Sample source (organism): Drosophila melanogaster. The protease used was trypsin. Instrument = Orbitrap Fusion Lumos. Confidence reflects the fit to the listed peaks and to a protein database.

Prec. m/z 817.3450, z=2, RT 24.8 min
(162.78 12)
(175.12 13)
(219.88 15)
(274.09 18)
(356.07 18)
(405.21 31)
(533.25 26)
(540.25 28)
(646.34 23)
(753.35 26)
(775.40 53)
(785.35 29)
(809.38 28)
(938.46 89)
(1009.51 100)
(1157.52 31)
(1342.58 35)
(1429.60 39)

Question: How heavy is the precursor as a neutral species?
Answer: Neutral mass: 1632.675 Da; formula: (m/z − 1.00728) × 2.

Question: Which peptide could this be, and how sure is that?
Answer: GM[+15.9949]SGEM[+15.9949]AYELQTER
How sure: 99%

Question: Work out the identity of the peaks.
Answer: 175.12 y(1), 405.21 y(3), 646.34 y(5), 775.40 y(6), 938.46 y(7), 1009.51 y(8), 1342.58 y(11), 1429.60 y(12)